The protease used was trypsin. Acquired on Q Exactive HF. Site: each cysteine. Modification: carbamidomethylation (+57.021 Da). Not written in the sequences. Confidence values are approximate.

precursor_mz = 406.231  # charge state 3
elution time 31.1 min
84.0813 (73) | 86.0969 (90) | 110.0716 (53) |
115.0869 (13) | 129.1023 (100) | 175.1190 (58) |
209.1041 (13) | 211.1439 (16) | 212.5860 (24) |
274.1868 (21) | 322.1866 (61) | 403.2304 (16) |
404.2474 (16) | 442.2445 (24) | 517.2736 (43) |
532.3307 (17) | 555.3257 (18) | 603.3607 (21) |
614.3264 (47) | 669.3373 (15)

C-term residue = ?
Arginine, R.

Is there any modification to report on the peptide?
The answer is no.

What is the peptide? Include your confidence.
LAHPLAPNEVR
How sure: 0.99

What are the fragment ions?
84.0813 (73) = unknown | 86.0969 (90) = imm(L/I) | 110.0716 (53) = imm(H) |
115.0869 (13) = unknown | 129.1023 (100) = unknown | 175.1190 (58) = y1 |
209.1041 (13) = internal-AH | 211.1439 (16) = internal-PL | 212.5860 (24) = unknown |
274.1868 (21) = y2 | 322.1866 (61) = b3 | 403.2304 (16) = y3 |
404.2474 (16) = unknown | 442.2445 (24) = unknown | 517.2736 (43) = y4 |
532.3307 (17) = unknown | 555.3257 (18) = unknown | 603.3607 (21) = b6 |
614.3264 (47) = y5 | 669.3373 (15) = unknown

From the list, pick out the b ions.
b3 and b6.